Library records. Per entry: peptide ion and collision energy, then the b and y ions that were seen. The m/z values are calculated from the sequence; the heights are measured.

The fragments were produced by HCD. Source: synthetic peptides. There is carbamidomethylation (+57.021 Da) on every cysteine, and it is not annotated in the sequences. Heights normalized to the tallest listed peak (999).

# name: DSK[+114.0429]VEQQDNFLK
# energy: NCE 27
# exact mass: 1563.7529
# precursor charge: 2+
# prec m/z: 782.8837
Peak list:
147.113: 140 "y_1+"
260.197: 130 "y_2+"
407.265: 90 "y_3+"
445.204: 400 "b_3+"
521.308: 130 "y_4+"
544.273: 290 "b_4+"
636.335: 140 "y_5+"
653.289: 30 "b_10++"
673.315: 130 "b_5+"
681.854: 320 "y_10++"
725.370: 140 "y_11++"
764.394: 240 "y_6+"
801.374: 60 "b_6+"
892.452: 320 "y_7+"
929.432: 30 "b_7+"
1021.495: 999 "y_8+"
1044.459: 30 "b_8+"
1120.563: 699 "y_9+"
1158.502: 30 "b_9+"
1305.571: 50 "b_10+"
1362.701: 10 "y_10+"
1418.655: 50 "b_11+"

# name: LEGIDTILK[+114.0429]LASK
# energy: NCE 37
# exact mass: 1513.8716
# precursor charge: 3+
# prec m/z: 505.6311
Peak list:
147.113: 180 "y_1+"
234.145: 450 "y_2+"
243.134: 350 "b_2+"
300.155: 250 "b_3+"
305.182: 380 "y_3+"
387.248: 80 "y_6++"
413.239: 70 "b_4+"
418.266: 579 "y_4+"
528.266: 80 "b_5+"
629.314: 100 "b_6+"
660.404: 799 "y_5+"
742.398: 40 "b_7+"
773.488: 999 "y_6+"
886.572: 210 "y_7+"
987.620: 150 "y_8+"
1102.647: 250 "y_9+"

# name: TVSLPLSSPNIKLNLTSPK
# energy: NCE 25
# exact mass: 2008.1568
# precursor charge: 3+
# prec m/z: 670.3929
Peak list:
201.123: 140 "b_2+"
244.166: 20 "y_2+"
288.155: 70 "b_3+"
656.385: 20 "y_12++"
699.901: 50 "y_13++"
756.443: 40 "y_14++"
804.970: 999 "y_15++"
861.512: 60 "y_16++"
905.028: 569 "y_17++"
1224.731: 30 "y_11+"

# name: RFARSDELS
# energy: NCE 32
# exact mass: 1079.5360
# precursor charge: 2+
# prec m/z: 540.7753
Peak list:
106.050: 40 "y_1+"
219.134: 50 "y_2+"
266.161: 70 "b_4++"
304.177: 10 "b_2+"
309.677: 40 "b_5++"
367.191: 999 "b_6++"
375.214: 20 "b_3+"
431.712: 599 "b_7++"
488.254: 240 "b_8++"
706.337: 20 "y_6+"
777.374: 40 "y_7+"
924.442: 90 "y_8+"

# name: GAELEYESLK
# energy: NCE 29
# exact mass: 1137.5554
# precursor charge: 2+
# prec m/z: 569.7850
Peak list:
129.066: 450 "b_2+"
147.113: 350 "y_1+"
258.108: 470 "b_3+"
260.197: 70 "y_2+"
347.229: 200 "y_3+"
371.193: 70 "b_4+"
476.271: 100 "y_4+"
639.335: 559 "y_5+"
768.377: 849 "y_6+"
881.461: 999 "y_7+"
1010.504: 410 "y_8+"

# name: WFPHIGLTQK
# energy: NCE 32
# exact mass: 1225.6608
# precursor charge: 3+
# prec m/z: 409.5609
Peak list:
147.113: 358 "y_1+"
275.171: 173 "y_2+"
334.155: 37 "b_2+"
341.179: 49 "b_5++"
376.219: 395 "y_3+"
398.737: 814 "y_7++"
447.264: 395 "y_8++"
489.303: 111 "y_4+"
520.798: 37 "y_9++"
546.325: 999 "y_5+"
568.267: 37 "b_4+"
659.409: 641 "y_6+"
796.468: 259 "y_7+"
893.520: 37 "y_8+"

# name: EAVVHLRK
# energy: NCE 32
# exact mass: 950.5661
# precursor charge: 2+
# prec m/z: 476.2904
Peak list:
147.113: 849 "y_1+"
201.087: 460 "b_2+"
277.182: 320 "y_4++"
300.155: 250 "b_3+"
326.716: 240 "y_5++"
376.250: 360 "y_6++"
403.238: 170 "b_7++"
411.769: 130 "y_7++"
416.298: 310 "y_3+"
553.357: 999 "y_4+"
652.425: 819 "y_5+"
751.494: 280 "y_6+"

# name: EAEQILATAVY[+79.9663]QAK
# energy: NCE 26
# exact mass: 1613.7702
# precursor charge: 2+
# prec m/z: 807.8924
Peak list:
147.113: 130 "y_1+"
330.130: 50 "b_3+"
458.188: 250 "b_4+"
571.272: 360 "b_5+"
589.238: 140 "y_4+"
684.356: 160 "b_6+"
688.307: 190 "y_5+"
755.393: 140 "b_7+"
759.344: 350 "y_6+"
860.391: 699 "y_7+"
931.428: 769 "y_8+"
1044.513: 999 "y_9+"
1157.597: 250 "y_10+"
1468.672: 70 "b_13+"